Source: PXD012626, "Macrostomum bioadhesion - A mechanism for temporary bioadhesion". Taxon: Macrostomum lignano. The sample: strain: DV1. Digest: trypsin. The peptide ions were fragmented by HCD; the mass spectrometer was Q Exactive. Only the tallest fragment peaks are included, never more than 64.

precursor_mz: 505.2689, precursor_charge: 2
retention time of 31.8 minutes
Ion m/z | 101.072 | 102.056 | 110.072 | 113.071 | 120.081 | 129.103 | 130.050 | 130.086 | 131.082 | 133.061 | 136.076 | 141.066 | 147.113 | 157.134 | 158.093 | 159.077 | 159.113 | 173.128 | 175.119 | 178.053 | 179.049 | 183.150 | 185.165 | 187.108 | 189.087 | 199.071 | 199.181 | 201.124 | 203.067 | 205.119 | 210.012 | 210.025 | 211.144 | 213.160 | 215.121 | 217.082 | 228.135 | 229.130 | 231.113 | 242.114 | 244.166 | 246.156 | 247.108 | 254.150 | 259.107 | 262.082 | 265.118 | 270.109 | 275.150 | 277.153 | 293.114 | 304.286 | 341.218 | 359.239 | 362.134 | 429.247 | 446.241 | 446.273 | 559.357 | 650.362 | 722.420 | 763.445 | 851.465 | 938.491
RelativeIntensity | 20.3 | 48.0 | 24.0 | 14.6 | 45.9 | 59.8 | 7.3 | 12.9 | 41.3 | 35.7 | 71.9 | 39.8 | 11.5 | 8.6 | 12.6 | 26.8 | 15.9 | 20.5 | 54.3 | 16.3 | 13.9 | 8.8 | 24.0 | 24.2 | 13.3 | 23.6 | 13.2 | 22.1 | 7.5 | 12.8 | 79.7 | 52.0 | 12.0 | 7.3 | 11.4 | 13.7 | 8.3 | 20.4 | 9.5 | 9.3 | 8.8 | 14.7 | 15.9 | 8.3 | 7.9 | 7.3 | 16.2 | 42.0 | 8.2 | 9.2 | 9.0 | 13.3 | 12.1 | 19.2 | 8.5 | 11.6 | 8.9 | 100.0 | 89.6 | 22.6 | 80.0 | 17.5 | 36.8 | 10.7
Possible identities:
* ASEYLSLAR (99%)
Modifications: none; Matched intensity: 55%; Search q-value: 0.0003; Order not shown by the fragments: none
Fragment matches:
102.06,imm. E
131.08,a2
136.08,imm. Y
141.07,b2-H2O
158.09,y1-NH3
159.08,b2
173.13,int(LS-CO)
175.12,y1
189.09,int(SE-CO)
199.07,int(SE-H2O)
201.12,int(LS)
217.08,int(SE)
229.13,y2-NH3
246.16,y2
265.12,int(EY-CO)
270.11,b3-H2O
277.15,int(YL)
293.11,int(EY)
359.24,y3
429.25,y4-NH3
446.27,y4
559.36,y5
722.42,y6
851.47,y7
938.49,y8